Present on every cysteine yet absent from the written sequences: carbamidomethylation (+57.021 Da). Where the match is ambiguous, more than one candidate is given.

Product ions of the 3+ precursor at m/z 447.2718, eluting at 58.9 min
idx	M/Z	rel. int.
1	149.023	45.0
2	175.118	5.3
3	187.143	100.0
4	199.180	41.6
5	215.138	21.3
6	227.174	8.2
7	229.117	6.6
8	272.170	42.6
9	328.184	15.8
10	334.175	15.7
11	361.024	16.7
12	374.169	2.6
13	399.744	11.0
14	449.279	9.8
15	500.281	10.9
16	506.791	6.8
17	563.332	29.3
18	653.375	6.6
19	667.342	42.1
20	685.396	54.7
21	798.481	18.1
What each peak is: 175.12 (y1), 272.17 (y2), 500.28 (y4), 685.40 (y6), 798.48 (y7), 399.74 (y7++), 449.28 (y8++), 506.79 (y9++), 563.33 (y10++), 215.14 (b2), 187.14 (a2), 199.18 (LL-CO internal), 227.17 (LL internal), 229.12 (LD internal), 328.18 (LDV internal)
Possible sequences:
#1 TLLDVIGKVEPR: 0.99
Chemical formula: C60H106N16O18; Mass error: +4.8 ppm; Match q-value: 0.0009; Precursor neutral mass: 1338.794 Da

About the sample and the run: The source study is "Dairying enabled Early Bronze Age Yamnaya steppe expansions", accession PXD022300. Sample details: organism: Homo sapiens; material: dental calculus (ancient). Peptides were produced with trypsin as the protease. The data come from Q Exactive HF.